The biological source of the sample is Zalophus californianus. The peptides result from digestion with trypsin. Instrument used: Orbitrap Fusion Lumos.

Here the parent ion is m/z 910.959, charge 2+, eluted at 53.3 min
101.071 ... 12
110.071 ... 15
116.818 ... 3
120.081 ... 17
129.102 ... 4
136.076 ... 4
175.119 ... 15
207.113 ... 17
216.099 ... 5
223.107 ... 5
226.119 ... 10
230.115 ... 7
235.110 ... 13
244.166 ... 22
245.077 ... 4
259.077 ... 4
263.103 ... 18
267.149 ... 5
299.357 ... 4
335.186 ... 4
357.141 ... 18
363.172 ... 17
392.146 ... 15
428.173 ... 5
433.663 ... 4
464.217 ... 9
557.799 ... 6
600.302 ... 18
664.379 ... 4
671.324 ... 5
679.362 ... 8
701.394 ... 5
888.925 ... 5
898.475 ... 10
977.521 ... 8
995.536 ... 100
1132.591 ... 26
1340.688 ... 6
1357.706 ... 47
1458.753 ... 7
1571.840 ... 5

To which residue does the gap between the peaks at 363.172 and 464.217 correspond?
Gap 101.045: threonine (T), residue mass 101.048.

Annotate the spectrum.
y1	175.119
y5	664.379
y7	898.475
y8	995.536
y9	1132.591
y11	1357.706
y11(2+)	679.362
y12	1458.753
b2	235.110
b3	363.172
b4	464.217
y8-18	977.521
y9-18(2+)	557.799
y11-17	1340.688
b6-18	671.324
a2	207.113
internal-PQ	226.119
internal-QT	230.115
immonium Q	101.071
immonium H	110.071
immonium F	120.081

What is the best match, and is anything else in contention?
SFQTPQHPSFLFQTR
Match probability: 0.99
Alternative assignments: none close

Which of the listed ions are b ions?
b2, b3 and b4.

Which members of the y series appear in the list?
y1, y5, y7, y8, y9, y11 and y12.

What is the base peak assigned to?
The peak at m/z 995.536 comes from y8, that is, the last 8 residues (PSFLFQTR), charge 1+.

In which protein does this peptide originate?
Galectin-3-binding protein (LOC113939239, A0A6J2FLH2), residues 737 to 751.